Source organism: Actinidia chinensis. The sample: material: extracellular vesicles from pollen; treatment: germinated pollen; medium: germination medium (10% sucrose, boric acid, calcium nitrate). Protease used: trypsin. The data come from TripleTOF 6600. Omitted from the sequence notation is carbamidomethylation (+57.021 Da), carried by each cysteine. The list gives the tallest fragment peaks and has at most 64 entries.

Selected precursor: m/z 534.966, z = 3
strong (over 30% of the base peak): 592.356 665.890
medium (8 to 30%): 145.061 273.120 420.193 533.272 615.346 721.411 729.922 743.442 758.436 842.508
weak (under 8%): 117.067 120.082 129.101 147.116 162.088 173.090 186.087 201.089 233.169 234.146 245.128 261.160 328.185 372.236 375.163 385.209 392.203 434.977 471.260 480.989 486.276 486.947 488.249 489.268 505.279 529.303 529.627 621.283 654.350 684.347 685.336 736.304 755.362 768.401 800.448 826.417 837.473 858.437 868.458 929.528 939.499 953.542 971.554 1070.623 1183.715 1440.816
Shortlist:
#1 SGQFIVEVKPQGVSK | secure, 99%
Mods: none; Calculated monoisotopic mass: 1601.8777 Da; Matched intensity: 78%; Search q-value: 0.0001; Neutral mass: 1601.876 Da; Residues the ladder does not order: P10-V13, S14-K15
Fragment ions:
117.067 → a2
120.082 → imm. F
129.101 → y1-H2O
145.061 → b2
186.087 → int GQ
234.146 → y2
245.128 → a3
261.160 → int FI
273.120 → b3
328.185 → int VEV
420.193 → b4
486.276 → y9(2+)
486.947 → y13(3+)
489.268 → int FIVE
505.279 → a5
533.272 → b5
592.356 → y11(2+)
615.346 → y6
665.890 → y12(2+)
721.411 → y13-NH3(2+)
729.922 → y13(2+)
743.442 → y7
758.436 → y14(2+)
842.508 → y8
953.542 → y9-H2O
971.554 → y9
1070.623 → y10
1183.715 → y11
1440.816 → y13-H2O